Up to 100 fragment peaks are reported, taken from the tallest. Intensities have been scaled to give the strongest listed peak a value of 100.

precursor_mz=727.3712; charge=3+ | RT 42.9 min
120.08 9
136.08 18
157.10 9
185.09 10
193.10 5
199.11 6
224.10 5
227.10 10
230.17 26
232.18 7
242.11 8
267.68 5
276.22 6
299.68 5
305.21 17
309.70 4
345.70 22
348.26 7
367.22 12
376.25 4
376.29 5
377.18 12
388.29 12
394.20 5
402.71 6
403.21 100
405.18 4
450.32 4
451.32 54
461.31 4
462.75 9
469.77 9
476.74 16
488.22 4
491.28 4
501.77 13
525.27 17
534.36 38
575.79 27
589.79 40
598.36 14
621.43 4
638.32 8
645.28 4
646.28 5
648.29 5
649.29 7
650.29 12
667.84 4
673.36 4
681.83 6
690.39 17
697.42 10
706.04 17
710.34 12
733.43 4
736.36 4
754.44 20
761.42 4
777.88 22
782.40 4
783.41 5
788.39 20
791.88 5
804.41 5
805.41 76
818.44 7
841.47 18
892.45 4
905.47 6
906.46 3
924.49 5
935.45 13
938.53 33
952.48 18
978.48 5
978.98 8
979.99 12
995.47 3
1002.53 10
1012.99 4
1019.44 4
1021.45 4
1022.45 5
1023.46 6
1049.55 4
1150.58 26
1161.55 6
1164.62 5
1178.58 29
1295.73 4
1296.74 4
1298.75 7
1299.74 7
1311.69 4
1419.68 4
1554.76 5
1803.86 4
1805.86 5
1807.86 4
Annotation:
ion	m/z
y1 +K[TMTpro]	451.32
y2 +M[Oxidation]	598.36
y2(2+)	299.68
y3 +Y	761.42
y4 +G	818.44
y5 +S	905.47
y6 +P	1002.53
y6(2+)	501.77
b1 +[TMTpro]-R	461.31
b3 +ND	690.39
b3(2+)	345.70
b4 +D	805.41
b4(2+)	403.21
b5 +F	952.48
b5(2+)	476.74
b6(2+) +P	525.27
b7 +E	1178.58
b7(2+)	589.79
b8(2+) +P	638.32
b9(2+) +S	681.83
b10 +G	1419.68
b10(2+)	710.34
b11(2+) +Y	791.88
y2-64	534.36
y2-64(2+)	267.68
y3-64	697.42
y4-64	754.44
y5-64	841.47
y6-64	938.53
y6-64(2+)	469.77
y8-64	1164.62
y9-64	1311.69
b3-17	673.36
b4-17	788.39
b4-18(2+)	394.20
b5-17	935.45
b7-17	1161.55
a5	924.49
a7	1150.58
parent-64(3+)	706.04
int PS-28	157.10
int PS	185.09
int PE-28	199.11
int PSG-18	224.10
int PE	227.10
int PSG	242.11
int PSGY	405.18
imm. F	120.08
imm. Y	136.08
whole tag	305.21
Hits:
1) [TMTpro]-RNDDFPEPSGYM[Oxidation]K[TMTpro] | 99%
Molecular formula: C83[13C]14H148N20[15N]4O30S; Precursor error: +2.4 ppm; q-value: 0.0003; Observed mass: 2179.092 Da; Order taken from the database: N2-D3

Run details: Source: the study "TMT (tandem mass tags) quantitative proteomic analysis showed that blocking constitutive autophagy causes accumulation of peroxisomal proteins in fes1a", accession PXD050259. The sample was prepared from Arabidopsis thaliana. Sample details: material: seedlings; medium: MS solid medium. Proteolysis was carried out with trypsin. Fragmentation was carried out by HCD, with Q Exactive HF as the instrument.